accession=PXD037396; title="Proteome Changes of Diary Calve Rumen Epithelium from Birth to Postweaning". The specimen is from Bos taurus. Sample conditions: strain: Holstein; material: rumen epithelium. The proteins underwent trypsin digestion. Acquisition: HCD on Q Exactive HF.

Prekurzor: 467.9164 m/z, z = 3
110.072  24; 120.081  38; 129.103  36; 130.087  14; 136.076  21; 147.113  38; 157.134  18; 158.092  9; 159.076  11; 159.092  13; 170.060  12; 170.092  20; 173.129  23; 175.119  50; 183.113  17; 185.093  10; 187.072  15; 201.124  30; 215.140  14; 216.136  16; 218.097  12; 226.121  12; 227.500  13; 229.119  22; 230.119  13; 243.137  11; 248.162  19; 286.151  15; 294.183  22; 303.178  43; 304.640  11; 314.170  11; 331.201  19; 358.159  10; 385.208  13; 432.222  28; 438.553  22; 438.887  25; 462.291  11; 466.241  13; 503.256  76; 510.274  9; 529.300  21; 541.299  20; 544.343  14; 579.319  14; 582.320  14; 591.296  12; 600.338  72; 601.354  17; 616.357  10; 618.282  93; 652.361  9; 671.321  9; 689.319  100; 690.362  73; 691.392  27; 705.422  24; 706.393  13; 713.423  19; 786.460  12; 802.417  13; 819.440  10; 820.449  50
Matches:
1. SKLEAAIADAEQR [0.99]
Modifications: none
Elemental formula: C58H100N18O22
Precursor error: +1.0 ppm
Explained intensity: 40%
Protein match: Keratin, type II cytoskeletal 7 (KRT7, Q29S21)
Stretches of unproven order: S1-K2, L3-A5
Fragment annotation: {"y1": 175.119, "y2": 303.178, "y3": 432.222, "y4": 503.256, "y5": 618.282, "y6": 689.319, "y7": 802.417, "b2": 216.136, "b5": 529.300, "b6": 600.338, "b7": 713.423, "y1-NH3": 158.092, "y2-NH3": 286.151, "y6-H2O": 671.321, "b6-H2O": 582.320, "LEA internal": 314.170, "LEAA internal": 385.208}